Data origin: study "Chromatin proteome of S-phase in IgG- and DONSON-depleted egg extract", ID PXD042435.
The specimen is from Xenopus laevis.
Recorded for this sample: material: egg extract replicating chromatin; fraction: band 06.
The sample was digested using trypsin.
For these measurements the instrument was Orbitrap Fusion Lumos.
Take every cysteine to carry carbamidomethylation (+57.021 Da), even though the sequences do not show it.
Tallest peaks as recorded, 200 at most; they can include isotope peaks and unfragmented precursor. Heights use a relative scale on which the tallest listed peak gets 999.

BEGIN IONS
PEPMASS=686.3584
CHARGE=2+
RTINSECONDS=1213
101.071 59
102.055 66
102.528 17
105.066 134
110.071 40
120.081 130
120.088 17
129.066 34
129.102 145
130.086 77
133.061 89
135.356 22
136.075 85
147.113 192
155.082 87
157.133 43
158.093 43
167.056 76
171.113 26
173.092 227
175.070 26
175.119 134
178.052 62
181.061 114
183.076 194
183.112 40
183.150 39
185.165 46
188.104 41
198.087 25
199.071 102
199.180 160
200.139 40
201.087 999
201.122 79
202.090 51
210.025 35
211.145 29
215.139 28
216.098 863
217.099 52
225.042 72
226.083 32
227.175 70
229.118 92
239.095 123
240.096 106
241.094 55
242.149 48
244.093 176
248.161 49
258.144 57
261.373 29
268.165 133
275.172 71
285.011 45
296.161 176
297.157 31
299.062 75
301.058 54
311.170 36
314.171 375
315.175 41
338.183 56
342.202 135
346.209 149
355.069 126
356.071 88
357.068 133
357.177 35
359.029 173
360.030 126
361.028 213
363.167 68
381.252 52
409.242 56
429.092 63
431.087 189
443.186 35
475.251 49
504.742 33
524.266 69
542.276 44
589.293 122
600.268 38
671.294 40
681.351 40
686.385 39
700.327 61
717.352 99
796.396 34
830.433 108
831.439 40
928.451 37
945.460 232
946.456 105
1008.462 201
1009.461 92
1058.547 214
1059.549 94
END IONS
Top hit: EAILDIQNEAQK
Confidence: 0.99
Calculated mass: 1370.7042 Da
Mass error: -1.4 ppm
Bond coverage: 10 of 11
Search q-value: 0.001
Order not shown by the fragments: E1-A2
Annotated peaks:
* 201.087 = b2
* 314.171 = b3
* 945.460 = y8
* 173.092 = a2
* 1058.547 = y9
* 183.076 = b2-H2O
* 147.113 = y1
* 296.161 = b3-H2O
* 346.209 = y3
* 129.102 = y1-H2O
* 342.202 = internal ILD
* 589.293 = y5
* 830.433 = y7
* 946.456 = y8 isotope
* 717.352 = y6
* 1059.549 = y9 isotope
* 130.086 = y1-NH3
* 275.172 = y2
* 524.266 = b5-H2O
* 102.055 = a1
* 700.327 = y6-NH3
* 101.071 = imm. Q
* 258.144 = y2-NH3
* 409.242 = b4-H2O
* 202.090 = b2 isotope
* 475.251 = y4
* 542.276 = b5
* 315.175 = b3 isotope
* 831.439 = y7 isotope
* 357.177 = internal DIQ
* 443.186 = internal QNEA